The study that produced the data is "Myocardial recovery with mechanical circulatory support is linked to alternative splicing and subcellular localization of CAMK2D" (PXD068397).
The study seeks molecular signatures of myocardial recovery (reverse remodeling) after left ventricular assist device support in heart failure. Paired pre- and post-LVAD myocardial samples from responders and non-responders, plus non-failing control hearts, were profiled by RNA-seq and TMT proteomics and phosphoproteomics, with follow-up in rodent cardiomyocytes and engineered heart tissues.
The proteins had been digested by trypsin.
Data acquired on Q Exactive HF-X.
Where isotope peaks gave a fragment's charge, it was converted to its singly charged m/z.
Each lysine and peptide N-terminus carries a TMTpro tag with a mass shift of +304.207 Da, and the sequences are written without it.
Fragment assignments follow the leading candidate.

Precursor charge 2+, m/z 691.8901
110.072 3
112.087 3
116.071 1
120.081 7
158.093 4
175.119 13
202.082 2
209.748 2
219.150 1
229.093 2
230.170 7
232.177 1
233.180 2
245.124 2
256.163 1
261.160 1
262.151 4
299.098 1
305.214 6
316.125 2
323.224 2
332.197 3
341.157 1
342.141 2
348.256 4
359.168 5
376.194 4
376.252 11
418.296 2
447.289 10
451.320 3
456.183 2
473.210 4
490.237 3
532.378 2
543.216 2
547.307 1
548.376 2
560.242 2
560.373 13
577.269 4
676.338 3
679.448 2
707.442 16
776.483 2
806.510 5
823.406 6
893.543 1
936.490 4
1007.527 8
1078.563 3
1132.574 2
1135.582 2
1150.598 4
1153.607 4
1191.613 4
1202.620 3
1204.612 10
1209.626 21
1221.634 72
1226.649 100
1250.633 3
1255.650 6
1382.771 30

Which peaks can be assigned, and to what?
175.119 [y1], 262.151 [y2], 376.194 [y3], 490.237 [y4], 577.269 [y5], 676.338 [y6], 823.406 [y7], 936.490 [y8], 1007.527 [y9], 376.252 [b1], 447.289 [b2], 560.373 [b3], 707.442 [b4], 806.510 [b5], 893.543 [b6], 158.093 [y1-NH3], 245.124 [y2-NH3], 359.168 [y3-NH3], 473.210 [y4-NH3], 560.242 [y5-NH3], 348.256 [a1], 532.378 [a3], 679.448 [a4], 1382.771 [precursor], 316.125 [SNN internal], 332.197 [ALF internal], 112.087 [Imm-R-NH3], 120.081 [Imm-F], 305.214 [cleaved tag]

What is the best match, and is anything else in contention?
AALFVSNNSR, probability 0.99

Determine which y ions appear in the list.
y1, y2, y3, y4, y5, y6, y7, y8 and y9.

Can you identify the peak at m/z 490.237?
Ion y4 is the peak at m/z 490.237: the last 4 residues (NNSR), charge 1+.